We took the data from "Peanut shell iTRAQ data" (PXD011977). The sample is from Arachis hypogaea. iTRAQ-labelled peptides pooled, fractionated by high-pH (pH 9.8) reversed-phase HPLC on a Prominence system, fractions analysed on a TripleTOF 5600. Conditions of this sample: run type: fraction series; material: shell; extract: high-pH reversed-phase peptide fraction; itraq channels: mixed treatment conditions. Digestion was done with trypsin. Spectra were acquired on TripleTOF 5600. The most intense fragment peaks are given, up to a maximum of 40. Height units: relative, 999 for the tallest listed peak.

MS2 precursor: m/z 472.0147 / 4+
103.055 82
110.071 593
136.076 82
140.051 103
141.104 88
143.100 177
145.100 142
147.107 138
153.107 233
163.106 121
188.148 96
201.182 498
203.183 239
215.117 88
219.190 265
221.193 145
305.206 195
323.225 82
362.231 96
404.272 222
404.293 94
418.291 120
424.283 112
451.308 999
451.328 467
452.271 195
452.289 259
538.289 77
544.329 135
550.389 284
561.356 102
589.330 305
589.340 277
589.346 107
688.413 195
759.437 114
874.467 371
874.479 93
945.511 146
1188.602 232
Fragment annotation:
110.071	imm H
874.467	b(5)
550.389	y(2)
589.340	b(2)
452.289	b(1)
1188.602	b(8)
688.413	b(3)
945.511	b(6)
759.437	b(4)
424.283	a(1)
561.356	a(2)
Possible sequences:
1) (itraq8)-FHVADAENFVK(itraq8) (0.99)
PTMs: an iTRAQ 8-plex tag on the N-terminus and an iTRAQ 8-plex tag on K11; Elemental formula: C73[13C]14H133N21[15N]2O23; Intensity explained: 32%; Cleavages seen: 8 of 10; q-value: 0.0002; Protein: GB1/RHD3-type G domain-containing protein (Ahy_A09g046250, A0A445BP95); Position in protein: 44-54; Precursor neutral mass: 1884.030 Da; Residues the ladder does not order: E7-N8, V10-K11